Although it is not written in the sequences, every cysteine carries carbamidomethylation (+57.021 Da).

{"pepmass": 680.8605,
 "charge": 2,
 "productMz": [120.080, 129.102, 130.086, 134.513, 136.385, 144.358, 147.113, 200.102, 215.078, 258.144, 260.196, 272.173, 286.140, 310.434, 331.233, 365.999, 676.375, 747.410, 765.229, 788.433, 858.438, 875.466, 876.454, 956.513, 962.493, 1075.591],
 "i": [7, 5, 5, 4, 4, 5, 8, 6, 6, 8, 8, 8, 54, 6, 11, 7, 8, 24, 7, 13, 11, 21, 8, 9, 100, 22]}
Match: DGLLSQAMDVAIK (very high)
Elemental formula: C58H101N15O20S
Calculated mass: 1359.7068 Da
Precursor mass error: -0.3 ppm
Bond coverage: 8 of 12
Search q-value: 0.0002
Protein: Leucine-rich PPR motif-containing protein, mitochondrial (LOC113497831, A0A7E5VYJ3)
Residues: 1048-1060
Taxon: Trichoplusia ni
Precursor neutral mass: 1359.706 Da
Assigned peaks: y9+ (962.49) | b3+ (286.14) | y7+ (747.41) | y10+ (1075.59) | y8+ (875.47) | y3+ (331.23) | y8-NH3+ (858.44) | y6+ (676.38) | y1+ (147.11) | a3+ (258.14) | y2+ (260.20) | internal QA (200.10) | y1-H2O+ (129.10) | y1-NH3+ (130.09)

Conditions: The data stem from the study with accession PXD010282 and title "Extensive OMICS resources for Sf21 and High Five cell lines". Species in the dataset: Spodoptera frugiperda and Trichoplusia ni. The protease used was trypsin. Fragments with a clear isotope pattern were recalculated as singly charged ions.